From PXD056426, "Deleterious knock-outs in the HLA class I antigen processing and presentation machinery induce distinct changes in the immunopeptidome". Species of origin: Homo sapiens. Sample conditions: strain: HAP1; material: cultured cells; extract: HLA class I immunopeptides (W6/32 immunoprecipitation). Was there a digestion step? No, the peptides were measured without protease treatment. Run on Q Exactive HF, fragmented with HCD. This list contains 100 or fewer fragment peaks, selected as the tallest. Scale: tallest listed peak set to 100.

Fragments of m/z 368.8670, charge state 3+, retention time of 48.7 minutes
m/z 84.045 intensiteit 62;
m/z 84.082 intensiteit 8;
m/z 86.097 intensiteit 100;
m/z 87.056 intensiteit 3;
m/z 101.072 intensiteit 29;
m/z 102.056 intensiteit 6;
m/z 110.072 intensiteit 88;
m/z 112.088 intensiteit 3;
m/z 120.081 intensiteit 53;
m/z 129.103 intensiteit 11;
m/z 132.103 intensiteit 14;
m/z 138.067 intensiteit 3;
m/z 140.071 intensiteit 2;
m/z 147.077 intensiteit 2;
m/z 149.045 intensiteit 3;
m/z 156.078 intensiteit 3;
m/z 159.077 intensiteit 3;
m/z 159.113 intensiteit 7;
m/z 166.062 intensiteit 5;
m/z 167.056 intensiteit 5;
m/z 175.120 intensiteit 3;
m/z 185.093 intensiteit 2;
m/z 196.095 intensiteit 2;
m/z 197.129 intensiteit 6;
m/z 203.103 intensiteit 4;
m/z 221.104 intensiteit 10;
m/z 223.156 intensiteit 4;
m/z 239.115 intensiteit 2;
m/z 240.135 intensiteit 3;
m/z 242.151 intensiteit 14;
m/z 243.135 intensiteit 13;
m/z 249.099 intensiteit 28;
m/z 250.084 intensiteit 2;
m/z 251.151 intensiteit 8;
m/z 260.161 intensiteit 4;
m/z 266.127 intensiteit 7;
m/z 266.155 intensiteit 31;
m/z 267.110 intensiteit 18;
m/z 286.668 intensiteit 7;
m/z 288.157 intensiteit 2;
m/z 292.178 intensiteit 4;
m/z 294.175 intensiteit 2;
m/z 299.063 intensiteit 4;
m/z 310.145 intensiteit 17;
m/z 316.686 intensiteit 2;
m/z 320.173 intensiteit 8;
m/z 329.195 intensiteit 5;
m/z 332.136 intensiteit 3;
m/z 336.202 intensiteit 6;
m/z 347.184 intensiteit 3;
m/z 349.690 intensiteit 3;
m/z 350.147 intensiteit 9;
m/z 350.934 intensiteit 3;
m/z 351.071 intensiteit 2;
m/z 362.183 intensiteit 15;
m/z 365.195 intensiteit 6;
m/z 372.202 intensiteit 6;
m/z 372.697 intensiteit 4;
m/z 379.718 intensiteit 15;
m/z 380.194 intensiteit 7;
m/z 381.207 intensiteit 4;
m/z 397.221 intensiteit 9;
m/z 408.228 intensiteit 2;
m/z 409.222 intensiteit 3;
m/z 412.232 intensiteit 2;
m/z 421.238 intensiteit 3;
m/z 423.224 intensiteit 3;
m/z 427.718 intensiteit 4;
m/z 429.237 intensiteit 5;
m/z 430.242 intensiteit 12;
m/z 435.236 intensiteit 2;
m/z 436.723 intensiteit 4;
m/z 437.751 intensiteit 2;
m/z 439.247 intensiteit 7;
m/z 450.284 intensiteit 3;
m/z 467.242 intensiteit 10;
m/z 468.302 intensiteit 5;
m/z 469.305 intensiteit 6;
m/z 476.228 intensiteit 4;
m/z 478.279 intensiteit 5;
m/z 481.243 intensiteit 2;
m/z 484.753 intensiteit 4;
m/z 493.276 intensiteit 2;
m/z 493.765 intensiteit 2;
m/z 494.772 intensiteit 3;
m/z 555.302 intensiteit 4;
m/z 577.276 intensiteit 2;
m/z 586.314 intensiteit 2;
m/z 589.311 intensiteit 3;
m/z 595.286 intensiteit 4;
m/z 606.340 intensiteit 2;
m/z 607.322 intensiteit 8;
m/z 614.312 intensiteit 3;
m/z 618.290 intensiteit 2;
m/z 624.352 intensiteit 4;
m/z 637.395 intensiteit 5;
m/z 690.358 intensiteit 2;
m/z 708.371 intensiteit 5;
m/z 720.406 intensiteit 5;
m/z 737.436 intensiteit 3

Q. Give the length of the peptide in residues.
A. 9 residues in total.

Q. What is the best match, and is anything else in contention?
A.
- TEHINIHQL | 99%

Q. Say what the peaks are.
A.
132.10: y1
260.16: y2
397.22: y3
624.35: y5
737.44: y6
437.75: y7²⁺
481.24: b4
595.29: b5
708.37: b6
242.15: y2-H2O
243.14: y2-NH3
380.19: y3-NH3
493.28: y4-NH3
607.32: y5-NH3
720.41: y6-NH3
429.24: y7-NH3²⁺
350.15: b3-H2O
577.28: b5-H2O
690.36: b6-H2O
203.10: a2
365.20: int HIN
478.28: int HINI
84.05: immonium E-H2O
86.10: immonium L/I
87.06: immonium N
101.07: immonium Q
102.06: immonium E
110.07: immonium H

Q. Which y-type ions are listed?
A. y1, y2, y3, y5, y6 and y7.